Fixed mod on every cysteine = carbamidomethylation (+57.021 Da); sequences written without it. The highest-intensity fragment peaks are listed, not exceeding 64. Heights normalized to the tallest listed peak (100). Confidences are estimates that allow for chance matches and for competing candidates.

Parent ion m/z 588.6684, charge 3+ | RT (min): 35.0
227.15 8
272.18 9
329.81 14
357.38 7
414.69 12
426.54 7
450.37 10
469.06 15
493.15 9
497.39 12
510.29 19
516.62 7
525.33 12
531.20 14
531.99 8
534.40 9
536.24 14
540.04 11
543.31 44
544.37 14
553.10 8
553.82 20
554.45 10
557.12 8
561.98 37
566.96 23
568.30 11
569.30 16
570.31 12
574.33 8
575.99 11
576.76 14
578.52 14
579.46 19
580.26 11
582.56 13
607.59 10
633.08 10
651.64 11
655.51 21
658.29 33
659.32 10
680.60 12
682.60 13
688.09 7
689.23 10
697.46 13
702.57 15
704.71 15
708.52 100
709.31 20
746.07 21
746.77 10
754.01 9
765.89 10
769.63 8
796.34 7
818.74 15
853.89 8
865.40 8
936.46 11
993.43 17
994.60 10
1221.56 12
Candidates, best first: {"ILLLDEPAAGLDPVATR": "very high, 99%"}
Mods: none | Monoisotopic mass: 1762.9829 Da | Mass error: +0.3 ppm | Share of listed intensity explained: 33%
Fragment annotation: 227.15 is b2; 272.18 is y5^2+; 329.81 is y6^2+; 414.69 is y8^2+; 450.37 is y9^2+; 469.06 is b9^2+; 497.39 is b10^2+; 525.33 is y5-H2O or y11-H2O^2+; 534.40 is y11^2+; 543.31 is y5; 544.37 is y5 iso1; 553.82 is b11^2+; 568.30 is b5; 658.29 is y6; 659.32 is y6 iso1; 697.46 is b6; 769.63 is y15^2+; 865.40 is b8; 936.46 is b9; 993.43 is b10; 994.60 is b10 iso1; 1221.56 is b12

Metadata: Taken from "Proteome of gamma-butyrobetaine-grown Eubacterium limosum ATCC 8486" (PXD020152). Organism of origin: Eubacterium limosum. Recorded for this sample: strain: ATCC 8486; genome: CP019962.1; material: cells; treatment: gamma-butyrobetaine as growth substrate; dose: 50 mM; medium: defined anaerobic low salt medium. Digestion was done with trypsin. Data acquired on Orbitrap Fusion. MS2 resolution: low (0.5 m/z tolerance).